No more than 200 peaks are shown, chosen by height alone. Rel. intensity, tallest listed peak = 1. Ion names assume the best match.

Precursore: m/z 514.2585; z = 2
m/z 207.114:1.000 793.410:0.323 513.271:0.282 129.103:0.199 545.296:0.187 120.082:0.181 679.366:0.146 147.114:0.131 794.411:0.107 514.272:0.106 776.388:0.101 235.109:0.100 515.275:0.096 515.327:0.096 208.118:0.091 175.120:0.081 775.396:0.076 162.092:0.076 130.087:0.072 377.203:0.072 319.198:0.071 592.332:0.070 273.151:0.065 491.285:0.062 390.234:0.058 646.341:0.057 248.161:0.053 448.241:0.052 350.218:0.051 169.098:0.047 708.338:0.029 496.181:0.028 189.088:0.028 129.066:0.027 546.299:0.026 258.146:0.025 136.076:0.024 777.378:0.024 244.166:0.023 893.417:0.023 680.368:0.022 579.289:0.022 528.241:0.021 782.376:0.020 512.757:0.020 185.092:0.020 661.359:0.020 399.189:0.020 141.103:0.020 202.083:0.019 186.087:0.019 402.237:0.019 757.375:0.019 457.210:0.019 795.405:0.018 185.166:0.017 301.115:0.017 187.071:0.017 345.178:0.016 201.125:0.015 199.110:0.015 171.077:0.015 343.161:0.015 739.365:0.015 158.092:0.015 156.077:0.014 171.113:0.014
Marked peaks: 147.114 is y1+, 248.161 is y2+, 319.198 is y3+, 390.234 is y4+, 491.285 is y5+, 592.332 is y6+, 679.366 is y7+, 793.410 is y8+, 235.109 is b2+, 129.103 is y1-H2O+, 130.087 is y1-NH3+, 661.359 is y7-H2O+, 775.396 is y8-H2O+, 776.388 is y8-NH3+, 207.114 is a2+, 171.077 is int(ST-H2O), 189.088 is int(ST), 202.083 is int(NS), 345.178 is int(TTAA), 120.082 is imm(F), 208.118 is a2+ 13C, 680.368 is y7+ 13C, 794.411 is y8+ 13C
Sequence: SFNSTTAATK
Certainty: 99%
Lower-ranked matches: none found
Mods: none
Mass error: +4.1 ppm
Order taken from the database: S1-F2

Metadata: Organism of origin: Arabidopsis thaliana. The sample: strain: Col-0; genotype: wild type; material: seedlings (cotyledons); treatment: none (no lincomycin); time: 6 days after sowing; extract: soluble protein fraction. Protein digestion was performed with trypsin. Data were collected on Q Exactive.